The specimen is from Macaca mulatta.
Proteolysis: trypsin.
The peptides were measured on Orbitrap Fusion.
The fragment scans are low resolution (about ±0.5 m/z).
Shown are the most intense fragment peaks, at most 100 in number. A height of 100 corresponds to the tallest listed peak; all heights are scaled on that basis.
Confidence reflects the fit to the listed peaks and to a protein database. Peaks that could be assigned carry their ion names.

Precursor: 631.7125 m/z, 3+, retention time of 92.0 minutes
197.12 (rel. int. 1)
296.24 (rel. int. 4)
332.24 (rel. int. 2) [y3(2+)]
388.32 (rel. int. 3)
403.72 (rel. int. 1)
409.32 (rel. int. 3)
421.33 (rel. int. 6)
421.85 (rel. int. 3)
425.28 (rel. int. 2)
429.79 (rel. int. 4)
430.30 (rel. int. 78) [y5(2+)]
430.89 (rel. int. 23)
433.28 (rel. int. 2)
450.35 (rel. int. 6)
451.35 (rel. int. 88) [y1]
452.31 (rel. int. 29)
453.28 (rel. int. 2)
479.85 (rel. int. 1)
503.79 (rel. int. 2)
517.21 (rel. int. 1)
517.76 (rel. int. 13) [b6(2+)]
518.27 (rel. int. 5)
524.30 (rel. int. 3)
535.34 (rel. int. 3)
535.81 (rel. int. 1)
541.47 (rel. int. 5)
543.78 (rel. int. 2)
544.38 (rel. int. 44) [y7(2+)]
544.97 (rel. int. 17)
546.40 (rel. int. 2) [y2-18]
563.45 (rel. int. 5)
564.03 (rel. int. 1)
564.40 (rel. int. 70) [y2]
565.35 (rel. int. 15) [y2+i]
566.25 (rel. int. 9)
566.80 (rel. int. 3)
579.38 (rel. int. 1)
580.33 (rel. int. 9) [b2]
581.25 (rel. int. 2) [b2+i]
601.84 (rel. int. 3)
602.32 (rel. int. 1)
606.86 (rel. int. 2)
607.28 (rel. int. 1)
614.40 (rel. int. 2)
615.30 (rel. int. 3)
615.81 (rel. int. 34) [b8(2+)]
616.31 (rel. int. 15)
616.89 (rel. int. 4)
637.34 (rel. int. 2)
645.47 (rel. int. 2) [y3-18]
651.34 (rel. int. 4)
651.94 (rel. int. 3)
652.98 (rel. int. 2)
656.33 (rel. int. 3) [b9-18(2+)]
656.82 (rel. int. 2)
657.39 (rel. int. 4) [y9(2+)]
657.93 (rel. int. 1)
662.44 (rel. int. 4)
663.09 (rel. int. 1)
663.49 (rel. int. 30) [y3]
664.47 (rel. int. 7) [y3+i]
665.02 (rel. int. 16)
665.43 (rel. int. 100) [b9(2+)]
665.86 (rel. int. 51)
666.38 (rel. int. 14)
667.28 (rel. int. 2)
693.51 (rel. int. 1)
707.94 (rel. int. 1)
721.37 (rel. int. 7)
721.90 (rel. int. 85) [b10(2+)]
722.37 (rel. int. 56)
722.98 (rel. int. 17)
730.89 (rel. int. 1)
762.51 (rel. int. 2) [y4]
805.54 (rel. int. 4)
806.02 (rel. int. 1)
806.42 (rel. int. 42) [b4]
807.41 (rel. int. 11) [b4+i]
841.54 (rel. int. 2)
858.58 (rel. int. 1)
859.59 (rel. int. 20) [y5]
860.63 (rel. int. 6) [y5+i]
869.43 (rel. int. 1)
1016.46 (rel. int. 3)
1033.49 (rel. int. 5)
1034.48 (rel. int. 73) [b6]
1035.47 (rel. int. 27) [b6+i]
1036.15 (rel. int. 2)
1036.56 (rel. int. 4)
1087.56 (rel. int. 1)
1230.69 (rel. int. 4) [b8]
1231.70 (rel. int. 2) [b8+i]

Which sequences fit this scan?
[TMTpro]-QFPEPMPVVLK[TMTpro] (99%)

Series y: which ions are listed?
y1, y2, y3, y4, y5, y7 and y9.

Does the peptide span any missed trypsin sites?
No missed cleavages.

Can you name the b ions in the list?
b2, b4, b6, b8, b9 and b10.